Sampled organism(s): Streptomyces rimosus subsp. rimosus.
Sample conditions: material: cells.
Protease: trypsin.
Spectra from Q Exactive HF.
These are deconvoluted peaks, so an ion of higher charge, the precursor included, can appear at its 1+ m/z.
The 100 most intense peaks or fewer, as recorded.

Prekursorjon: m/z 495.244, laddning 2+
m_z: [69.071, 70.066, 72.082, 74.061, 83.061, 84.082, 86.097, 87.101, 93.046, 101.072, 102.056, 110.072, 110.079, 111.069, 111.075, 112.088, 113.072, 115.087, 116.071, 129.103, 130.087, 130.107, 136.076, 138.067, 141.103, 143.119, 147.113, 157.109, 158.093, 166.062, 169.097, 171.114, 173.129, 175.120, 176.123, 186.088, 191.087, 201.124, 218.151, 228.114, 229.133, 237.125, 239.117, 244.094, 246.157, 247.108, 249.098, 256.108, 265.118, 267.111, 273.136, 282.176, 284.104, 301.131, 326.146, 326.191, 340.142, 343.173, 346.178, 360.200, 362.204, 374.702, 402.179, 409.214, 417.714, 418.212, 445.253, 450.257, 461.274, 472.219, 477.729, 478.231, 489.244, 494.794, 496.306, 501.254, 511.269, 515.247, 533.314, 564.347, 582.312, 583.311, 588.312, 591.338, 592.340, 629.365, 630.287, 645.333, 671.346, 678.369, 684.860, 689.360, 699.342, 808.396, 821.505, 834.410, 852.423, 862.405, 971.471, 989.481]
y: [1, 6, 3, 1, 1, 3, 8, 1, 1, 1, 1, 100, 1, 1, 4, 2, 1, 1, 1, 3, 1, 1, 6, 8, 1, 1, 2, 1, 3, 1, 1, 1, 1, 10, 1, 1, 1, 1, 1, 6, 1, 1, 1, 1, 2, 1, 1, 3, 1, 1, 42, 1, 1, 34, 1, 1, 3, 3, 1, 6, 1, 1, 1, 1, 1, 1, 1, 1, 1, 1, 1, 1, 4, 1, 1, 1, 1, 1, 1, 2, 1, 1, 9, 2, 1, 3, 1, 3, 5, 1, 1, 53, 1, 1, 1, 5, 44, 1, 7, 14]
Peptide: HYTVENAR (0.99)
Molecular formula: C42H64N14O14; Matched intensity: 79%; Backbone bonds with an ion: 7 of 7
Peak identities:
- 72.082: immonium V
- 74.061: immonium T
- 102.056: immonium E
- 110.072: immonium H
- 111.075: immonium H iso1
- 112.088: immonium R-NH3
- 136.076: immonium Y
- 157.109: y1-H2O
- 158.093: y1-NH3
- 173.129: internal TV-CO
- 175.120: y1
- 176.123: y1 iso1
- 186.088: internal NA
- 201.124: internal TV
- 229.133: y2-NH3
- 237.125: internal YT-CO
- 244.094: internal EN
- 246.157: y2
- 247.108: internal YT-H2O
- 265.118: internal YT
- 273.136: a2
- 301.131: b2
- 343.173: y3-NH3
- 360.200: y3
- 402.179: b3
- 417.714: y7-H2O^2+
- 472.219: y4-NH3
- 489.244: y4
- 588.312: y5
- 630.287: b5
- 671.346: y6-H2O
- 689.360: y6
- 834.410: y7-H2O
- 852.423: y7
- 989.481: prec